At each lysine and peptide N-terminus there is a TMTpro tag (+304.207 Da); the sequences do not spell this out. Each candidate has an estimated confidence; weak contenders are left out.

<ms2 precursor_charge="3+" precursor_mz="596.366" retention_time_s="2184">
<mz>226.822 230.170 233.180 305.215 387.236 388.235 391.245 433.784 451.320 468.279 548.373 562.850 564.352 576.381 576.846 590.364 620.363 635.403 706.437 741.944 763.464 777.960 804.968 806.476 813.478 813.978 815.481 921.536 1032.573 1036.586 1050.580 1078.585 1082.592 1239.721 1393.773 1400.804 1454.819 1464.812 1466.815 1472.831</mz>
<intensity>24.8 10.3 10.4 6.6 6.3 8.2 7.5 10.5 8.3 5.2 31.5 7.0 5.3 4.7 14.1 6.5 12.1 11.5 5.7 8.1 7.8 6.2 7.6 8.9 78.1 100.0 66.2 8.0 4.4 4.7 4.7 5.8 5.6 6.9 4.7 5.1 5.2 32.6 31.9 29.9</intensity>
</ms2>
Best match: KEGTGASPK
P(correct): 99%
Modified residues: only the fixed ones | Elemental formula: C60[13C]21H138N14[15N]6O23 | Calculated monoisotopic mass: 1786.0770 Da | Intensity explained: 22% | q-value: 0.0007 | Protein match: Peptidyl-prolyl cis-trans isomerase (fkpA, Q6MK44) | Protein positions: 128-136
Matched peaks: 548.373 = y_2+ | 576.846 = b_6++ | 620.363 = b_7++ | 635.403 = y_3+ | 433.784 = b_2++ | 451.320 = y_1+ | 921.536 = y_7+ | 763.464 = y_5+ | 1239.721 = b_7+ | 305.215 = intact tag | 590.364 = precursor-H2O+++ | 706.437 = y_4+ | 1050.580 = y_8+ | 1032.573 = y_8-H2O+

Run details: The digesting enzyme was trypsin. Instrument used: Orbitrap Fusion Lumos.